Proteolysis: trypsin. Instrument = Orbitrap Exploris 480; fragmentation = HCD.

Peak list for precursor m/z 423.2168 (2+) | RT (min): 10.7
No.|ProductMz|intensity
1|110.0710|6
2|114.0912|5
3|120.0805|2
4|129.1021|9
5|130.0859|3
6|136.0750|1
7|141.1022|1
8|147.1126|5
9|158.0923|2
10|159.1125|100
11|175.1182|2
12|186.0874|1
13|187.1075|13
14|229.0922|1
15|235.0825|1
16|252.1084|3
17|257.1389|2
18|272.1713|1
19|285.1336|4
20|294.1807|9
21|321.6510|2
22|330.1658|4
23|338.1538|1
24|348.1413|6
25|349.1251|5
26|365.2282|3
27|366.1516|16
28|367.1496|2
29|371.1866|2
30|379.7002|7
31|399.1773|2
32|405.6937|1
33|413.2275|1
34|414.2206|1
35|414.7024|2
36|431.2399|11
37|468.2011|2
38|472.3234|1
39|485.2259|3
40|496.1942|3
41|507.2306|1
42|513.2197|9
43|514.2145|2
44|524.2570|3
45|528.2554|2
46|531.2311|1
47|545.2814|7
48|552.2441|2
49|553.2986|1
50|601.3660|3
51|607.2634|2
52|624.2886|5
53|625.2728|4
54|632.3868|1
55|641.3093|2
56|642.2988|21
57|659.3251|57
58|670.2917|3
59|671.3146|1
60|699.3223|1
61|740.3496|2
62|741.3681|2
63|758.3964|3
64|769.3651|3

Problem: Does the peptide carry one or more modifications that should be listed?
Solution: No.

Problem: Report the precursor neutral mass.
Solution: It comes to 844.419 Da, via (m/z − 1.00728) × 2.

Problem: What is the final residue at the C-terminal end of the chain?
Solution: K = lysine.

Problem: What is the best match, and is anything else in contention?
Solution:
1. SVNNHFK: high, 99%

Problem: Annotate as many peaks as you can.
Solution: 147.1126 y1 | 294.1807 y2 | 431.2399 y3 | 545.2814 y4 | 659.3251 y5 | 330.1658 y5^2 | 758.3964 y6 | 379.7002 y6^2 | 187.1075 b2 | 699.3223 b6 | 129.1021 y1-H2O | 130.0859 y1-NH3 | 413.2275 y3-H2O | 528.2554 y4-NH3 | 642.2988 y5-NH3 | 321.6510 y5-NH3^2 | 741.3681 y6-NH3 | 371.1866 y6-NH3^2 | 159.1125 a2 | 414.7024 prec-NH3^2 | 229.0922 NN internal | 252.1084 NH internal | 257.1389 HF-CO internal | 285.1336 HF internal | 366.1516 NNH internal | 399.1773 NHF internal | 513.2197 NNHF internal | 110.0710 imm H | 120.0805 imm F

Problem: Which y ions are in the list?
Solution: y1, y2, y3, y4, y5 and y6.

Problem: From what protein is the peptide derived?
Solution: Uncharacterized protein (Amuc_1656, B2UM31), residues 143 to 149.

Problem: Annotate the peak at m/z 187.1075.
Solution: The ion b2 accounts for m/z 187.1075: the first 2 residues (SV), charge 1+.